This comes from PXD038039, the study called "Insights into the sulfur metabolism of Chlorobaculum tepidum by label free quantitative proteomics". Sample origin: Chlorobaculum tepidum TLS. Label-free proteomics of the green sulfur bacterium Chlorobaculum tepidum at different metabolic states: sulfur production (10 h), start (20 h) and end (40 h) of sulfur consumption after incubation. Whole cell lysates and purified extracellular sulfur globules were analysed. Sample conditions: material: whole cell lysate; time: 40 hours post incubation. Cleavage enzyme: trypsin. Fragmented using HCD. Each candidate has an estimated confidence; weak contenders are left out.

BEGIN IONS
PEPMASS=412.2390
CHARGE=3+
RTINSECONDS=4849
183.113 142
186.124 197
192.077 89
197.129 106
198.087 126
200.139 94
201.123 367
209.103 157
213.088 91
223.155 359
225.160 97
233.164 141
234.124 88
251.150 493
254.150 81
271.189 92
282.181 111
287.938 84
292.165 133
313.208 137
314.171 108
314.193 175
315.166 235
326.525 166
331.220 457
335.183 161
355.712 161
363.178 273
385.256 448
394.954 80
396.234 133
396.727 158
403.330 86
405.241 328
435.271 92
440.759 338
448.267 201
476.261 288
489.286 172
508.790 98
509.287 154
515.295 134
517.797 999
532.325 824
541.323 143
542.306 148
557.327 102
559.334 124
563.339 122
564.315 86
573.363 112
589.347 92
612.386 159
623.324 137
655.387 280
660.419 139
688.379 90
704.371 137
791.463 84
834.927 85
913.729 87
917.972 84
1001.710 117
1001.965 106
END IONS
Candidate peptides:
  SLGPAHIIDRR [99%]
Mods: none
Precursor mass error: +0.8 ppm
Intensity explained: 49%
Backbone bonds with an ion: 6 of 10
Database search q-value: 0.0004
From protein: Uncharacterized protein (CT0213, Q8KFV7)
What each peak is: y2 at 331.22, y4 at 559.33, y6²⁺ at 405.24, y7²⁺ at 440.76, y8²⁺ at 489.29, y8³⁺ at 326.53, y9²⁺ at 517.80, b2 at 201.12, y2-H2O at 313.21, y2-NH3 at 314.19, y4-H2O at 541.32, y4-NH3 at 542.31, y5-NH3 at 655.39, y6-H2O at 791.46, y6-H2O²⁺ at 396.23, y6-NH3²⁺ at 396.73, y9-H2O²⁺ at 508.79, y9-NH3²⁺ at 509.29, b2-H2O at 183.11, internal-GPAH at 363.18, internal-AHII at 435.27, internal-PAHII at 532.33